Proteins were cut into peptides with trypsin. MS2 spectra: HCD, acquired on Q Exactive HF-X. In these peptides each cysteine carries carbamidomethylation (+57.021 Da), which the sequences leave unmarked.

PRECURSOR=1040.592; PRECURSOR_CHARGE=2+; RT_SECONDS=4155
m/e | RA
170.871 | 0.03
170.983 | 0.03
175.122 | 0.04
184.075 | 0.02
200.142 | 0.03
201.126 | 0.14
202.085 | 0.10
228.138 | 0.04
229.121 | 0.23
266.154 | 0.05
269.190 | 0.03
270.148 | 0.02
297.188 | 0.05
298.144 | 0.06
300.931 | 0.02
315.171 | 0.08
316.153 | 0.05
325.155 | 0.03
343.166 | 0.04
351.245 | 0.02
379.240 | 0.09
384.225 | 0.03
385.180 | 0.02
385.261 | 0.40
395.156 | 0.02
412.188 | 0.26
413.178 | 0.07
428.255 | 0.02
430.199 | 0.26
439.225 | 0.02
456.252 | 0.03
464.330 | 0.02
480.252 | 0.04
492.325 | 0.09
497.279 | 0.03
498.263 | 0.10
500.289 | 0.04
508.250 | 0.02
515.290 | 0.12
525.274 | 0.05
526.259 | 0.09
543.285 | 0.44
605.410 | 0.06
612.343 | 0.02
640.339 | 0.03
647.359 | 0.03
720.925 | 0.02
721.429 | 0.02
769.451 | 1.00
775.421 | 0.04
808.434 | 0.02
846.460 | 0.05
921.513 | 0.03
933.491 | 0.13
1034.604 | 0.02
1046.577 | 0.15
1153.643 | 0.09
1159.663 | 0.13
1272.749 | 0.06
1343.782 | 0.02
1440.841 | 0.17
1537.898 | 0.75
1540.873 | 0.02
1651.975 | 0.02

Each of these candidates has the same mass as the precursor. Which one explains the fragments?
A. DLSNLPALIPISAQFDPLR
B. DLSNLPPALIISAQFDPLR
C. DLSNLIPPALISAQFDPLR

Which one? B, DLSNLPPALIISAQFDPLR.

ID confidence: almost certain
Assigned peaks: 769.451: y14++; 1537.898: y14; 543.285: b5; 385.261: y3; 430.199: b4; 412.188: b4-H2O; 229.121: b2; 1440.841: y13; 1046.577: y9; 201.126: a2; 933.491: y8; 1159.663: y10; 515.290: a5; 202.085: int. SN; 526.259: b5-NH3; 379.240: int. LPPA; 492.325: int. PPALI; 315.171: int. LSN; 298.144: b3-H2O; 605.410: int. PPALII; 1272.749: y11; 266.154: int. PPA; 316.153: b3; 525.274: b5-H2O; 846.460: y7; 775.421: y6; 228.138: int. NL; 175.122: y1; 500.289: y4; 200.142: int. NL-CO; 640.339: b6; 647.359: y5; 921.513: b9; 612.343: a6; 1343.782: y12; 428.255: int. LSNL; 721.429: y13++ iso1; 184.075: int. SN-H2O; 720.925: y13++; 808.434: b8; 1034.604: b10